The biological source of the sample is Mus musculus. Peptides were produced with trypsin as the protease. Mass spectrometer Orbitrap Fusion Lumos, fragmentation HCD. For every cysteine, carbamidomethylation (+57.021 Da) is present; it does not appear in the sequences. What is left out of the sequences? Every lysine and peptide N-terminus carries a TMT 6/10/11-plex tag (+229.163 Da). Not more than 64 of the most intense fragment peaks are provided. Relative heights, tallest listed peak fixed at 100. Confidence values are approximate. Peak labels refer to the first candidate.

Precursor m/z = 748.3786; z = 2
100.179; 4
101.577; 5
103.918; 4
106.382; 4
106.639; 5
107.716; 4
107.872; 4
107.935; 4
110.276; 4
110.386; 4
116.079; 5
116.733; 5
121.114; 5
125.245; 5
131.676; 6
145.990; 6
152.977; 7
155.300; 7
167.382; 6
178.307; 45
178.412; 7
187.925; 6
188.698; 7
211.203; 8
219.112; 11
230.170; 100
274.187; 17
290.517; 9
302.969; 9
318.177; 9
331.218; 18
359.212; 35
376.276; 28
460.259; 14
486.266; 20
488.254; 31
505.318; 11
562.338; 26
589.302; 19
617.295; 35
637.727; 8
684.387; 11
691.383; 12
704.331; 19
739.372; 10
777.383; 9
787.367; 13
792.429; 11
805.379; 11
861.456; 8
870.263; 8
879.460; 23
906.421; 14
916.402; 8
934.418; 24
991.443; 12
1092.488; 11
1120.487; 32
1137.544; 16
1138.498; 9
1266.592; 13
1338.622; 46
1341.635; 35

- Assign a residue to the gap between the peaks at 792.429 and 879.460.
  The gap amounts to 87.031; the matching residue is serine (S) at residue mass 87.032.

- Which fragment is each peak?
  376.276: y1 +K | 505.318: y2 +E | 562.338: y3 +G | 691.383: y4 +E | 792.429: y5 +T | 879.460: y6 +S | 1137.544: y8 +EE | 359.212: b1 +E | 488.254: b2 +E | 617.295: b3 +E | 704.331: b4 +S | 805.379: b5 +T | 934.418: b6 +E | 991.443: b7 +G | 1120.487: b8 +E | 861.456: y6-H2O | 787.367: b5-H2O | 916.402: b6-H2O | 331.218: a1 | 460.259: a2 | 589.302: a3 | 777.383: a5 | 906.421: a6 | 1092.488: a8 | 739.372: p-H2O++ | 230.170: cleaved tag

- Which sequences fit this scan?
  EEESTEGEK
Probability: 99%